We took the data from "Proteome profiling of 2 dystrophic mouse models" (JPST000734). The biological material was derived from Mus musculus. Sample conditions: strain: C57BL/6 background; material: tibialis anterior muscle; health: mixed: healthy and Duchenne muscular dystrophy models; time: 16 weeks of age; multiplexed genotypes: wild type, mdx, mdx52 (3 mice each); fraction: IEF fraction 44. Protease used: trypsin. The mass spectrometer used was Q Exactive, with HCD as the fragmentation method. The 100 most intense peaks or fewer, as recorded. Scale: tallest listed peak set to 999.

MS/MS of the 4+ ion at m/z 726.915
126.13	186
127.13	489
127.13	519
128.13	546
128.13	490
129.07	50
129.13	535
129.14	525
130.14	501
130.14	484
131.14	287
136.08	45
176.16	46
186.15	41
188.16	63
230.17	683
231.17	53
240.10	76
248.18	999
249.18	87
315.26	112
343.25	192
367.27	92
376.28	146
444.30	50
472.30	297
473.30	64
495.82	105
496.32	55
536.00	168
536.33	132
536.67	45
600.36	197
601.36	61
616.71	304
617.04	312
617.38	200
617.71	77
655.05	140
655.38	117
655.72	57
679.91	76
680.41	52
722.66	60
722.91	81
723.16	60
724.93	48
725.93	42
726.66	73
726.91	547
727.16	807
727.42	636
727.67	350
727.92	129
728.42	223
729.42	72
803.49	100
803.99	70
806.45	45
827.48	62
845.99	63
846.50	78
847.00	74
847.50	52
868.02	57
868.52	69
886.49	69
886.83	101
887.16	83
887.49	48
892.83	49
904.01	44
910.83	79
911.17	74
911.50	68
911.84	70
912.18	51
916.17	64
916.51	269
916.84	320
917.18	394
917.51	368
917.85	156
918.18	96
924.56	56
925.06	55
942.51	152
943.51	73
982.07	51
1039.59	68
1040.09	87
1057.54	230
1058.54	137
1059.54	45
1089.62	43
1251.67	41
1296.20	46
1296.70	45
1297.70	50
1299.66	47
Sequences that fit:
1. TK[TMT6plex]LEQQVDDLEGSLEQEK[TMT6plex]K[TMT6plex] | 55%
Peak annotations: 376.28 is y1; 367.27 is y2(2+); 495.82 is y4(2+); 679.91 is y8-18(2+); 726.91 is p(4+); 230.17 is whole tag; 126.13 is reporter ion; 127.13 is reporter ion; 127.13 is reporter ion; 128.13 is reporter ion; 128.13 is reporter ion; 129.13 is reporter ion; 129.14 is reporter ion; 130.14 is reporter ion; 130.14 is reporter ion; 131.14 is reporter ion; 231.17 is whole tag isotope; 496.32 is y4(2+) isotope; 680.41 is y8-18(2+) isotope; 727.16 is p(4+) isotope; 727.42 is p(4+) 2nd isotope; 727.67 is p(4+) 3rd isotope